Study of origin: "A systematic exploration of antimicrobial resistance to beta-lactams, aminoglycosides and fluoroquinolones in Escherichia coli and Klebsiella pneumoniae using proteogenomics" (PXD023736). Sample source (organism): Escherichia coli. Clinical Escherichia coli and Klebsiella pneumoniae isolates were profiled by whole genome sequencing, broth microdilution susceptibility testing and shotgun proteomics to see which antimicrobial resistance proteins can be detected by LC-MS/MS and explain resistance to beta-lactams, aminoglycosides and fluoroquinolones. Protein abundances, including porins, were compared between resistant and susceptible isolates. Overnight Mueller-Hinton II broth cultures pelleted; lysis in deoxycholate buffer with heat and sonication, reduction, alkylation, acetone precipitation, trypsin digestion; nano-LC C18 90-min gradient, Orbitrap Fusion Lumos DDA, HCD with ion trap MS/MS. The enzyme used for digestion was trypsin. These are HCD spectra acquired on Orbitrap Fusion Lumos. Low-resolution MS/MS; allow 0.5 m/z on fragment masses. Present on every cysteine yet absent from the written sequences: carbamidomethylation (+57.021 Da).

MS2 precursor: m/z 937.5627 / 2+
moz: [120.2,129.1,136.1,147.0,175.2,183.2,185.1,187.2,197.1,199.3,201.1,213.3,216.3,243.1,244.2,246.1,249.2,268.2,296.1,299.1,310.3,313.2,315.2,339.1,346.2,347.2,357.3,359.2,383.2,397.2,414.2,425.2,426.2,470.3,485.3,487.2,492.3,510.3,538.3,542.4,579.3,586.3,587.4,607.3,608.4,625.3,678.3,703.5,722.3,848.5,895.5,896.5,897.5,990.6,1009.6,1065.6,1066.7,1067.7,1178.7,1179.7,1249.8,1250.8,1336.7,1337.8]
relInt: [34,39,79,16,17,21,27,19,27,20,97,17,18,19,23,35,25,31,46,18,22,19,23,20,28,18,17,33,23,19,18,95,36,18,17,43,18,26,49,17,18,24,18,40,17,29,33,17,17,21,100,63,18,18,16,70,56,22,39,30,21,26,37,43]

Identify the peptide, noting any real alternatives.
(-17.03)-QLAEISALGLPVIVKPSR
Chance of being right: 99%

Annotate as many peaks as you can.
y1 = 175.2; a2 = 197.1; y2-H2O = 244.2; a3 = 268.2; b3 = 296.1; y3 = 359.2; a4 = 397.2; b4 = 425.2; b4+i = 426.2; y4-NH3 = 470.3; y4 = 487.2; a5 = 510.3; b5 = 538.3; y5 = 586.3; b6-H2O = 607.3; b6-H2O+i = 608.4; b6 or y12²⁺ = 625.3; b7-H2O = 678.3; b9-H2O = 848.5; y8 = 895.5; y8+i = 896.5; y9-H2O = 990.6; y10 = 1065.6; y10+i = 1066.7; y11 = 1178.7; y11+i = 1179.7; y12 = 1249.8; y13 = 1336.7

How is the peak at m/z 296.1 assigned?
m/z 296.1, ion b3, the first 3 residues (QLA), charge 1+.

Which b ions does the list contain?
b3, b4 and b5.

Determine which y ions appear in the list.
y1, y3, y4, y5, y8, y10, y11, y12 and y13.